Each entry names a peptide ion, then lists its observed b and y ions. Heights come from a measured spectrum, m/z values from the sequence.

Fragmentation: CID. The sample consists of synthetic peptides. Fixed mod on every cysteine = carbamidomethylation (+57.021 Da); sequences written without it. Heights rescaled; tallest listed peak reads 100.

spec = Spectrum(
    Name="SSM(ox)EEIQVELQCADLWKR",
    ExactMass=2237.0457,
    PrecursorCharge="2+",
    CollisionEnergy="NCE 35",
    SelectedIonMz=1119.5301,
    peak_list={
    489.293: (7, "y3"),
    602.377: (64, "y4"),
    693.276: (14, "b6"),
    717.404: (21, "y5"),
    788.441: (14, "y6"),
    821.335: (14, "b7"),
    829.938: (21, "y13++"),
    894.459: (14, "y14++"),
    920.403: (14, "b8"),
    948.472: (57, "y7"),
    958.980: (29, "y15++"),
    1032.498: (21, "y16++"),
    1049.446: (21, "b9"),
    1076.014: (64, "y17++"),
    1076.531: (71, "y8"),
    1162.530: (14, "b10"),
    1189.615: (79, "y9"),
    1290.588: (7, "b11"),
    1318.657: (100, "y10"),
    1417.726: (64, "y11"),
    1545.784: (71, "y12"),
    1636.683: (21, "b14"),
    1658.868: (21, "y13")
}
)

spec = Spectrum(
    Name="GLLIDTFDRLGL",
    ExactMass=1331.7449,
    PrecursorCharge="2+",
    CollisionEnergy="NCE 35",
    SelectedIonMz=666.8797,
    peak_list={
    284.197: (22, "b3"),
    302.207: (5, "y3"),
    397.281: (12, "b4"),
    458.309: (15, "y4"),
    512.308: (15, "b5"),
    516.280: (22, "b9++"),
    525.285: (5, "y9++"),
    572.822: (17, "b10++"),
    573.336: (32, "y5"),
    581.827: (12, "y10++"),
    601.332: (61, "b11++"),
    613.356: (10, "b6"),
    638.369: (24, "y11++"),
    720.404: (27, "y6"),
    760.424: (5, "b7"),
    821.452: (46, "y7"),
    875.451: (5, "b8"),
    936.479: (100, "y8"),
    1031.552: (27, "b9"),
    1049.563: (29, "y9"),
    1144.636: (7, "b10"),
    1201.658: (5, "b11")
}
)

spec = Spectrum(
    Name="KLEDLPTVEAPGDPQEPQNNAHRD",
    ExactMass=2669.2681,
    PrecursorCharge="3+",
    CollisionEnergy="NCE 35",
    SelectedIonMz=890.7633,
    peak_list={
    290.146: (1, "y2"),
    427.205: (3, "y3"),
    476.223: (10, "y8++"),
    486.256: (3, "b4"),
    498.242: (3, "y4"),
    540.745: (1, "y9++"),
    599.340: (8, "b5"),
    612.285: (2, "y5"),
    653.300: (100, "y11++"),
    726.328: (4, "y6"),
    739.324: (2, "y13++"),
    787.851: (26, "y14++"),
    797.440: (2, "b7"),
    823.369: (15, "y15++"),
    854.386: (1, "y7"),
    860.425: (2, "b16++"),
    896.509: (3, "b8"),
    937.425: (2, "y17++"),
    951.439: (32, "y8"),
    987.949: (1, "y18++"),
    1025.551: (9, "b9"),
    1036.475: (33, "y19++"),
    1080.482: (7, "y9"),
    1093.017: (14, "y20++"),
    1096.589: (16, "b10"),
    1122.543: (2, "b21++"),
    1150.531: (5, "y21++"),
    1191.072: (2, "b22++"),
    1215.052: (7, "y22++"),
    1250.663: (1, "b12"),
    1271.594: (10, "y23++"),
    1305.593: (15, "y11"),
    1365.690: (34, "b13"),
    1574.694: (3, "y14"),
    1719.844: (2, "b16")
}
)

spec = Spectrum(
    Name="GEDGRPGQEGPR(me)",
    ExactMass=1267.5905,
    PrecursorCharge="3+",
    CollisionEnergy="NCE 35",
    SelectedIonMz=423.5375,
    peak_list={
    187.071: (11, "b2"),
    302.098: (2, "b3"),
    343.209: (2, "y3"),
    377.696: (3, "y7++"),
    399.180: (2, "b8++"),
    463.702: (1, "b9++"),
    472.251: (2, "y4"),
    484.257: (13, "y9++"),
    515.221: (1, "b5"),
    541.771: (100, "y10++")
}
)

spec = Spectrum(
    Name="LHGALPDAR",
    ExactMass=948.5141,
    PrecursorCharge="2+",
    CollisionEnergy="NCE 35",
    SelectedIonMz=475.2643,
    peak_list={
    175.119: (2, "y1"),
    229.622: (2, "y4++"),
    246.156: (52, "y2"),
    251.150: (34, "b2"),
    308.172: (3, "b3"),
    379.209: (4, "b4"),
    418.722: (20, "y8++"),
    458.236: (100, "y4"),
    492.293: (12, "b5"),
    571.320: (5, "y5"),
    642.357: (4, "y6"),
    699.378: (59, "y7"),
    704.373: (39, "b7")
}
)

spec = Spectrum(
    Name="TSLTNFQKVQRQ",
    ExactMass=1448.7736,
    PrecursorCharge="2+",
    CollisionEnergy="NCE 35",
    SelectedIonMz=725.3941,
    peak_list={
    303.178: (12, "y2"),
    403.219: (3, "b4"),
    431.236: (31, "y3"),
    467.267: (4, "y7++"),
    517.262: (4, "b5"),
    524.288: (14, "y8++"),
    530.305: (47, "y4"),
    574.812: (18, "y9++"),
    631.354: (22, "y10++"),
    652.359: (100, "b11++"),
    658.399: (37, "y5"),
    664.330: (8, "b6"),
    674.870: (15, "y11++"),
    786.458: (33, "y6"),
    792.389: (5, "b7"),
    920.484: (5, "b8"),
    933.526: (32, "y7"),
    1019.552: (21, "b9"),
    1047.569: (30, "y8"),
    1147.611: (9, "b10"),
    1148.617: (11, "y9"),
    1303.712: (4, "b11")
}
)

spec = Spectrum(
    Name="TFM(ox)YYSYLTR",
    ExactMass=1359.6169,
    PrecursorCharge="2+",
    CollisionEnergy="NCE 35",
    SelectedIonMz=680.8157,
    peak_list={
    249.123: (8, "b2"),
    276.167: (9, "y2"),
    389.251: (14, "y3"),
    396.159: (13, "b3"),
    552.314: (22, "y4"),
    556.758: (100, "y8++"),
    559.222: (15, "b4"),
    630.292: (11, "y9++"),
    639.346: (53, "y5"),
    722.285: (17, "b5"),
    802.409: (48, "y6"),
    809.317: (8, "b6"),
    965.473: (71, "y7"),
    972.381: (4, "b7"),
    1085.465: (9, "b8"),
    1112.508: (75, "y8"),
    1186.513: (4, "b9")
}
)